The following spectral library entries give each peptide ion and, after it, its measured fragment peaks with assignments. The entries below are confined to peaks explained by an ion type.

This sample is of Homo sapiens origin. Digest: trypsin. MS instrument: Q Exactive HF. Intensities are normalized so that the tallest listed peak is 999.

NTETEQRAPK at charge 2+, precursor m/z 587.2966
(129.102,631) [y1-H2O],
(216.098,999) [b2],
(244.163,941) [y2],
(599.360,480) [y5],
(728.408,562) [y6],
(829.451,971) [y7],
(958.487,700) [y8]
P(correct): 99%

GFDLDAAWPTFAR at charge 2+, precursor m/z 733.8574
(120.081,795) [immonium F],
(177.102,398) [a2],
(205.096,315) [b2],
(320.124,445) [b3],
(591.324,968) [y5],
(777.399,999) [y6],
(848.440,353) [y7],
(919.466,460) [y8],
(1034.495,401) [y9]
P(correct): 99%

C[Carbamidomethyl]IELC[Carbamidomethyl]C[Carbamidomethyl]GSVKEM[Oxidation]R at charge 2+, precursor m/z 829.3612
(133.043,76) [a1],
(246.127,999) [a2],
(258.157,67) [y2-CH4SO],
(274.121,367) [b2],
(322.153,78) [y2],
(387.200,82) [y3-CH4SO],
(403.163,567) [b3],
(628.287,93) [y10 2+],
(758.415,82) [y7-CH4SO],
(797.362,185) [parent-CH4SO 2+],
(797.858,203) [parent-CH4SO 2+ M+1],
(822.419,69) [y7],
(918.436,191) [y8-CH4SO],
(982.439,74) [y8],
(1078.465,287) [y9-CH4SO],
(1142.468,126) [y9],
(1191.557,229) [y10-CH4SO],
(1320.598,109) [y11-CH4SO]
P(correct): 99%

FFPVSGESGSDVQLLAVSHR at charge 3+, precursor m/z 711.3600
(110.071,266) [immonium H],
(120.081,999) [immonium F],
(169.133,369) [internal-PV-CO],
(175.119,330) [y1],
(197.128,117) [internal-PV],
(225.098,65) [internal-SH],
(228.132,97) [internal-VQ],
(242.149,66) [internal-QL],
(267.148,319) [a2],
(399.208,121) [y3],
(498.281,126) [y4],
(569.314,412) [y5],
(682.400,432) [y6],
(795.487,165) [y7],
(812.913,74) [y16-NH3 2+],
(821.406,112) [y16 2+],
(919.472,128) [y18 2+],
(923.536,109) [y8],
(1281.676,76) [y12]
P(correct): 90%

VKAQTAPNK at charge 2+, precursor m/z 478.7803
(129.102,999) [y1-H2O],
(130.087,90) [y1-NH3],
(147.113,118) [y1],
(212.104,44) [internal-PN],
(228.170,49) [b2],
(261.157,32) [y2],
(358.208,319) [y3],
(429.246,175) [y4],
(641.321,30) [y6-NH3],
(658.353,34) [y6],
(729.391,369) [y7]
P(correct): 99%